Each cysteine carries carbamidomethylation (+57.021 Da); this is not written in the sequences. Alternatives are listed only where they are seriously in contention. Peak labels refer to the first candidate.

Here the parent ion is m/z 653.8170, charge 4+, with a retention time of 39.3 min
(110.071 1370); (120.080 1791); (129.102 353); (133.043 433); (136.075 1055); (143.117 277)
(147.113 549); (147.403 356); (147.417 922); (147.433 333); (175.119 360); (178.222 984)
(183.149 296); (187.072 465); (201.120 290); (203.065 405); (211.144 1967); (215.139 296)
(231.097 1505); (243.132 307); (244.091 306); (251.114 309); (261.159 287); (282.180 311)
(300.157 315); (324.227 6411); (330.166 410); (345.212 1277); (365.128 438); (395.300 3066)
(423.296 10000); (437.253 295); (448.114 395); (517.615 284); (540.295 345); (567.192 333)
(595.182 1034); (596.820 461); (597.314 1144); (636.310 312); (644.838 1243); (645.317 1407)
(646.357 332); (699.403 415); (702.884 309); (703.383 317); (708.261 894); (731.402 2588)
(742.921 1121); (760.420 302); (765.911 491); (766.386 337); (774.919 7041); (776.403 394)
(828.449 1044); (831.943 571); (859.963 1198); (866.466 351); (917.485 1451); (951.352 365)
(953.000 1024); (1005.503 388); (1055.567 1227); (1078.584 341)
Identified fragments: 774.919 (y14^2+) | 731.402 (y13^2+) | 120.080 (imm F) | 917.485 (y17^2+) | 110.071 (imm H) | 345.212 (y3) | 859.963 (y16^2+) | 742.921 (y14-64^2+) | 828.449 (y7) | 595.182 (b5) | 953.000 (y18^2+) | 708.261 (b6) | 147.113 (y1) | 765.911 (y14-18^2+) | 365.128 (internal CGF) | 133.043 (imm C(cam)) | 699.403 (y13-64^2+) | 203.065 (a2) | 448.114 (b4) | 951.352 (b9) | 129.102 (y1-18) | 1078.584 (y9) | 567.192 (a5) | 646.357 (y11^2+) | 703.383 (y12^2+ isotope) | 300.157 (internal LAD) | 702.884 (y12^2+) | 244.091 (internal ADG)
What it could be:
#1 DDCGFLADGLSGLNVHIAM(+15.99)KHPTK, 0.90
Modifications: oxidation on M19; Molecular formula: C112H178N32O36S2; Intensity explained: 42%; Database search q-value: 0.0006; Observed mass: 2611.239 Da; Specificity: one end was not made by the enzyme; Residues the ladder does not order: D1-G4, N14-V15, H16-I17, A18-H21, P22-T23

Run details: Acquisition: HCD on Orbitrap Fusion ETD. Sample: chemically synthesised peptides.